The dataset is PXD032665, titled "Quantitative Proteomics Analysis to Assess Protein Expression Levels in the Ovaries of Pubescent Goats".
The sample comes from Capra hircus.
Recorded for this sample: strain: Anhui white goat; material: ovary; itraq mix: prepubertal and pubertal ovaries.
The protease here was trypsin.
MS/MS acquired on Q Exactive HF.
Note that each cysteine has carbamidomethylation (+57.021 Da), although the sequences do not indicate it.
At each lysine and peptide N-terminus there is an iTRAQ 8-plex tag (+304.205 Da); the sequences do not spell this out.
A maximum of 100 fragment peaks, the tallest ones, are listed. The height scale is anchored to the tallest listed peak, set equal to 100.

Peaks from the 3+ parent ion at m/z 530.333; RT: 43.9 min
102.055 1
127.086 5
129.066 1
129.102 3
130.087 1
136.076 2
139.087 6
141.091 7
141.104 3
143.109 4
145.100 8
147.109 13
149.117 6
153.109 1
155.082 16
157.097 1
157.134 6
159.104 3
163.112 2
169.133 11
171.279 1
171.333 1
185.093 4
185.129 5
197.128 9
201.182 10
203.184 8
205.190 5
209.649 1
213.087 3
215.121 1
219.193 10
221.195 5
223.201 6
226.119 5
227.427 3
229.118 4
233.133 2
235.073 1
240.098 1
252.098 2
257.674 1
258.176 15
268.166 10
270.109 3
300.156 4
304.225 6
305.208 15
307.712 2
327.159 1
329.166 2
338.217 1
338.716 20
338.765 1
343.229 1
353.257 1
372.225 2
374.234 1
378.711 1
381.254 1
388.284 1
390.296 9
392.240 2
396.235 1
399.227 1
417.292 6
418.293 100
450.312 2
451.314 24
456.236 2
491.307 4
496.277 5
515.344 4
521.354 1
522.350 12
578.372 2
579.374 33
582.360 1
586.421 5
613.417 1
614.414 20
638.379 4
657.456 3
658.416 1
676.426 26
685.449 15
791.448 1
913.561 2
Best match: LPVALDPGAK
Certainty: 99%
Mods: only the fixed ones; Theoretical neutral mass: 1587.9810 Da; Matched intensity: 65%; Backbone bonds with an ion: 9 of 9; Precursor neutral mass: 1587.977 Da; Order not shown by the fragments: none
Labelled peaks: 451.314 -> y1 | 522.350 -> y2 | 579.374 -> y3 | 676.426 -> y4 | 338.716 -> y4++ | 791.448 -> y5 | 418.293 -> b1 | 515.344 -> b2 | 614.414 -> b3 | 685.449 -> b4 | 913.561 -> b6 | 658.416 -> y4-H2O | 390.296 -> a1 | 586.421 -> a3 | 657.456 -> a4 | 127.086 -> internal PG-CO | 129.066 -> internal GA | 155.082 -> internal PG | 157.134 -> internal AL-CO | 169.133 -> internal PV-CO | 185.093 -> internal DP-CO | 185.129 -> internal AL | 197.128 -> internal PV | 213.087 -> internal DP | 226.119 -> internal PGA | 229.118 -> internal LD | 270.109 -> internal DPG | 300.156 -> internal ALD | 305.208 -> intact tag